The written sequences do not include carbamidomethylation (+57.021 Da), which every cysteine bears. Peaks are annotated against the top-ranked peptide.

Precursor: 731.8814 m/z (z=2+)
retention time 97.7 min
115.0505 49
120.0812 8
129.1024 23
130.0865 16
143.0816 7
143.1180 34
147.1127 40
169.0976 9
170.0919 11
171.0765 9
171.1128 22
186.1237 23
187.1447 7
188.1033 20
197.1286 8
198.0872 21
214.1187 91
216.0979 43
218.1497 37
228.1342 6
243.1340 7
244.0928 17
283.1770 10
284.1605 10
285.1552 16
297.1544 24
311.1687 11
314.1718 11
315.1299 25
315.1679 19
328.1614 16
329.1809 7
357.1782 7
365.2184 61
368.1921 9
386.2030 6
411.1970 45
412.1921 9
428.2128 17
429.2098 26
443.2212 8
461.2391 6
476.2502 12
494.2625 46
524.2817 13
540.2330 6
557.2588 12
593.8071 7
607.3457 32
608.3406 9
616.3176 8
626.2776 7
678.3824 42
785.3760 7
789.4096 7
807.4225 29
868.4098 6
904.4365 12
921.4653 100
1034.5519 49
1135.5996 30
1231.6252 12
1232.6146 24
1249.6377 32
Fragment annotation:
147.1127: y1
218.1497: y2
365.2184: y3
494.2625: y4
607.3457: y5
678.3824: y6
807.4225: y7
921.4653: y8
461.2391: y8 2+
1034.5519: y9
1135.5996: y10
1249.6377: y11
115.0505: b1
214.1187: b2
328.1614: b3
429.2098: b4
785.3760: b7
129.1024: y1-H2O
130.0865: y1-NH3
476.2502: y4-H2O
789.4096: y7-H2O
904.4365: y8-NH3
1231.6252: y11-H2O
1232.6146: y11-NH3
616.3176: y11-H2O 2+
411.1970: b4-H2O
524.2817: b5-H2O
186.1237: a2
188.1033: int. NT-CO
198.0872: int. NT-H2O
216.0979: int. NT
228.1342: int. LN
243.1340: int. LE
244.0928: int. NE
297.1544: int. VNT-H2O
311.1687: int. NTL-H2O
314.1718: int. EAL
315.1299: int. NEA
315.1679: int. VNT
329.1809: int. NTL
357.1782: int. LNE
428.2128: int. LNEA
120.0812: imm(F)
Call: (+43.01)-AVNTLNEALEFAK [0.99]
Formula: C64H103N17O22
Mass error: +1.3 ppm
Share of listed intensity explained: 84%
From protein: Carbamoyl-phosphate synthase [ammonia], mitochondrial (CPS1, P31327)
Protein positions: 1108-1120
Protein's organism: Homo sapiens
Precursor neutral mass: 1461.748 Da

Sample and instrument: Origin (species): Homo sapiens. Sample conditions: material: liver tissue; method: LC-MS/MS, Q Exactive HF. Peptides were produced with trypsin as the protease. MS/MS fragmentation: HCD.